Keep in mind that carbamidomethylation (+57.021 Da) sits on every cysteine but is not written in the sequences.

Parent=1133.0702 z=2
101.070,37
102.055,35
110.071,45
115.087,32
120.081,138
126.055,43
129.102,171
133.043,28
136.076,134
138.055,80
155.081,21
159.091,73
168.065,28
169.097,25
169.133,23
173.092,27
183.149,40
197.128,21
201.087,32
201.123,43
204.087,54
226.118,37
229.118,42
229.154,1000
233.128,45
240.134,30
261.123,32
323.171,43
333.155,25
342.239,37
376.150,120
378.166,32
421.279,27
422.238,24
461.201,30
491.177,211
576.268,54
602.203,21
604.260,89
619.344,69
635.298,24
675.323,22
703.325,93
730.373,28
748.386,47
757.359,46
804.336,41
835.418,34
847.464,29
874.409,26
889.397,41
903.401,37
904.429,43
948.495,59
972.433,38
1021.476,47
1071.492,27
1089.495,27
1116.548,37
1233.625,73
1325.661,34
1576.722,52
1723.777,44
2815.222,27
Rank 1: AEPYDDIVGETVEKTEFIPL (fairly confident)
Mods: none | Molecular formula: C103H157N21O36 | Calculated monoisotopic mass: 2264.1100 Da | Precursor mass error: +7.0 ppm | Matched intensity: 50% | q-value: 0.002 | Neutral mass: 2264.126 Da
Interpreted peaks:
229.15: y(2)
342.24: y(3)
201.09: b(2)
461.20: b(4)
804.34: b(7)
903.40: b(8)
173.09: a(2)
376.15: int. PYD
378.17: int. TEF
491.18: int. PYDD
604.26: int. PYDDI
703.33: int. PYDDIV
102.06: immonium E
120.08: immonium F
136.08: immonium Y

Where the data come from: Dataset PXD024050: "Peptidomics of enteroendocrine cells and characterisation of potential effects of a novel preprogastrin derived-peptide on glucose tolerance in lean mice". The material is from Mus musculus. No digest: the peptides were measured without adding a protease. The instrument was Q Exactive.